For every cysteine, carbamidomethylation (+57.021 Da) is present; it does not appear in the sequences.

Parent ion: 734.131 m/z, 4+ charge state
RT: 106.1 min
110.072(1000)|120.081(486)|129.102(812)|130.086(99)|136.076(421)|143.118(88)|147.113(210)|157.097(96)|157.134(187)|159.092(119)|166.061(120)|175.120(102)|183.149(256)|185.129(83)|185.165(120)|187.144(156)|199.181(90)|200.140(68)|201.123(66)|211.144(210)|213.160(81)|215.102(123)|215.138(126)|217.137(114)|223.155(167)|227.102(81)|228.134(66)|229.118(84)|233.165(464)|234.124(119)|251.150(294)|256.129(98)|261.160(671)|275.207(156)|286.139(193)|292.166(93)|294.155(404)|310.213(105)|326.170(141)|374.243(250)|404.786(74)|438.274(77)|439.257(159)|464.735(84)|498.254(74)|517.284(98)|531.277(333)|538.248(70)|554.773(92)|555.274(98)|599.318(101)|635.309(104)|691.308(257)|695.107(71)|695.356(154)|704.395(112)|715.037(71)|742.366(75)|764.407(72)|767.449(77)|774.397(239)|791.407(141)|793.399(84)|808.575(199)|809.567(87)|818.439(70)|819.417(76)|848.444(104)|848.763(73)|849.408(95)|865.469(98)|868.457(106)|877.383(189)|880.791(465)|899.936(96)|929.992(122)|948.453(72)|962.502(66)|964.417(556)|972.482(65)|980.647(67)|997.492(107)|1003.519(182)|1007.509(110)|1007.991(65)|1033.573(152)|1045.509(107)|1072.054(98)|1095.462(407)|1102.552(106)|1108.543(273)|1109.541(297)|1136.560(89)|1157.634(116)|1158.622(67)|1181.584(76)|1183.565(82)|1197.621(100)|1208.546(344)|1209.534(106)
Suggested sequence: [Carbamyl]-LHPSALEHFETSLRDPAFYQLYKK (prob. 45%)
Explained peaks: immonium H at 110.072 | immonium F at 120.081 | a1 at 129.102 | y1-17 at 130.086 | immonium Y at 136.076 | y1 at 147.113 | b1 at 157.097 | PSA internal at 256.129 | y2 at 275.207 | b2 at 294.155 | y3 at 438.274 | b8(2+) at 464.735 | PSALE internal at 498.254 | y23(4+) at 695.107 | y23(4+) iso1 at 695.356 | y17(3+) at 715.037 | b7 at 791.407 | y20(3+) at 819.417 | y21(3+) at 848.444 | y14(2+) at 865.469 | y22(3+) at 880.791 | y15(2+) at 929.992 | y16(2+) at 1003.519 | y17(2+) at 1072.054 | y18(2+) at 1136.560 | y9 at 1157.634 | b20-17(2+) at 1183.565

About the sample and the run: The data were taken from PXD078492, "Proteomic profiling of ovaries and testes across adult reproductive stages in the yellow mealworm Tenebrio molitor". The sample was taken from Tenebrio molitor. Sample conditions: material: ovary; time: 1 days post-eclosion. Enzymatic digestion was performed using trypsin. Fragmentation: HCD; instrument: Q Exactive HF.